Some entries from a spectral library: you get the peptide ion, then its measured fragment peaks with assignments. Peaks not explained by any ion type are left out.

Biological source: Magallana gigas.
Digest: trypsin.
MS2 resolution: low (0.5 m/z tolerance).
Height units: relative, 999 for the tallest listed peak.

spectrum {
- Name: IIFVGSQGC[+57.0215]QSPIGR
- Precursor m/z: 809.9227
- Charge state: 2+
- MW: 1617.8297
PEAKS
• 374.4 → 109 b3
• 442.4 → 299 y4
• 445.4 → 59 a4
• 473.4 → 76 b4
• 529.4 → 291 y5
• 530.4 → 101 b5
• 574.0 → 70 y11++
• 623.5 → 248 y12++
• 657.5 → 78 y6
• 688.1 → 233 y13-H2O++
• 697.0 → 999 y13++
• 727.5 → 63 b7-H2O
• 745.5 → 142 b7
• 746.5 → 73 b7 isotope
• 774.5 → 58 a8
• 801.2 → 323 parent-H2O++
• 817.5 → 87 y7
• 874.5 → 470 y8
• 875.5 → 124 y8 isotope
• 1002.6 → 144 y9
• 1089.6 → 193 y10
• 1090.6 → 239 b10
• 1091.5 → 89 b10 isotope
• 1128.6 → 74 y11-H2O
• 1146.6 → 503 y11
• 1147.6 → 230 y11 isotope
• 1159.6 → 65 b11-H2O
• 1177.5 → 197 b11
• 1178.6 → 93 b11 isotope
• 1245.7 → 95 y12
• 1387.7 → 174 b13
• 1388.7 → 99 b13 isotope
• 1392.7 → 51 y13
}
Match probability: 99%

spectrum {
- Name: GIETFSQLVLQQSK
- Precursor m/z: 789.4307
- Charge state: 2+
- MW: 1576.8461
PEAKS
• 362.3 → 167 y3
• 472.3 → 120 y4-H2O or y8++
• 473.2 → 152 y4-NH3
• 490.2 → 442 y4
• 491.4 → 97 y4 isotope
• 530.2 → 102 b5-H2O
• 603.4 → 999 y5
• 604.3 → 252 y5 isotope
• 702.4 → 472 y6
• 703.4 → 166 y6 isotope
• 763.3 → 160 b7
• 780.6 → 667 parent-H2O++
• 815.5 → 279 y7
• 816.5 → 153 y7 isotope
• 876.4 → 246 b8
• 877.4 → 164 b8 isotope
• 943.5 → 144 y8
• 957.4 → 231 b9-H2O
• 975.5 → 643 b9
• 976.5 → 420 b9 isotope
• 1030.6 → 454 y9
• 1031.5 → 240 y9 isotope
• 1070.6 → 134 b10-H2O
• 1088.6 → 499 b10
• 1089.5 → 275 b10 isotope
• 1216.6 → 315 b11
• 1217.7 → 191 b11 isotope
• 1278.7 → 98 y11
• 1344.7 → 123 b12
• 1431.7 → 186 b13
• 1432.8 → 110 b13 isotope
}
Match probability: 99%

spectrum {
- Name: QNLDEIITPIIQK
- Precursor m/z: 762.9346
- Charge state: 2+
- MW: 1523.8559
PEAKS
• 583.2 → 84 b5-NH3
• 584.2 → 40 b5-NH3 isotope
• 598.4 → 217 y5
• 599.4 → 102 y5 isotope
• 696.4 → 106 b6-NH3
• 697.3 → 60 b6-NH3 isotope
• 699.4 → 317 y6
• 700.4 → 145 y6 isotope
• 713.4 → 73 b6
• 714.3 → 43 b6 isotope
• 754.1 → 999 parent-H2O++
• 809.4 → 109 b7-NH3
• 812.5 → 234 y7
• 813.5 → 109 y7 isotope
• 910.4 → 51 b8-NH3
• 925.6 → 84 y8
• 926.6 → 56 y8 isotope
• 927.5 → 79 b8
• 1169.6 → 61 y10
• 1282.7 → 31 y11
}
Match probability: 99%